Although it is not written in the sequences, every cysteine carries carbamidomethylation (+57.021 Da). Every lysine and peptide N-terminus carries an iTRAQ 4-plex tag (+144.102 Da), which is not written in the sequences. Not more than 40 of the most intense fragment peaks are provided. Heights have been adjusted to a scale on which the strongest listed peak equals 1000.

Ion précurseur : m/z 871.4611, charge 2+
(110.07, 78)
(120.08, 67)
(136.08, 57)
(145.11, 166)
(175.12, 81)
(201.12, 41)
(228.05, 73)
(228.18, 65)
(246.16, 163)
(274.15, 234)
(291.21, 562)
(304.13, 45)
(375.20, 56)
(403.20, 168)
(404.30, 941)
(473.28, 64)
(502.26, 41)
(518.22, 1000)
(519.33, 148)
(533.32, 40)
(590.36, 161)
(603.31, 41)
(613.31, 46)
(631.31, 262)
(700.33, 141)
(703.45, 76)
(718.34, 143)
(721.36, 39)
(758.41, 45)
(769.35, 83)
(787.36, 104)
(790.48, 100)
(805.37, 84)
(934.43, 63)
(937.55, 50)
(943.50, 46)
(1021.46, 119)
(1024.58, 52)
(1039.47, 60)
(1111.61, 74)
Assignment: EEDLSSFSIADLK
Reliability: firm
Error: +2.9 ppm; Cleavages seen: 12 of 12; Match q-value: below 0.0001; From protein: Leukotriene A-4 hydrolase (Lta4h, P24527); Residues: 481-493; Species: Mus musculus; Measured neutral mass: 1740.908 Da
Assignments:
(110.07, 78) [?]
(120.08, 67) [imm. F]
(136.08, 57) [?]
(145.11, 166) [intact tag]
(175.12, 81) [?]
(201.12, 41) [internal-LS]
(228.05, 73) [?]
(228.18, 65) [?]
(246.16, 163) [a1]
(274.15, 234) [b1]
(291.21, 562) [y1]
(304.13, 45) [?]
(375.20, 56) [a2]
(403.20, 168) [b2]
(404.30, 941) [y2]
(473.28, 64) [?]
(502.26, 41) [?]
(518.22, 1000) [b3]
(519.33, 148) [y3]
(533.32, 40) [?]
(590.36, 161) [y4]
(603.31, 41) [a4]
(613.31, 46) [?]
(631.31, 262) [b4]
(700.33, 141) [b5-H2O]
(703.45, 76) [y5]
(718.34, 143) [b5]
(721.36, 39) [?]
(758.41, 45) [?]
(769.35, 83) [?]
(787.36, 104) [b6-H2O]
(790.48, 100) [y6]
(805.37, 84) [b6]
(934.43, 63) [b7-H2O]
(937.55, 50) [y7]
(943.50, 46) [?]
(1021.46, 119) [b8-H2O]
(1024.58, 52) [y8]
(1039.47, 60) [b8]
(1111.61, 74) [y9]

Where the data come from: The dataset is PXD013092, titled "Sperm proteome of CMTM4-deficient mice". Taxonomy: Mus musculus. The peptides result from digestion with trypsin. Analysis was carried out on Q Exactive.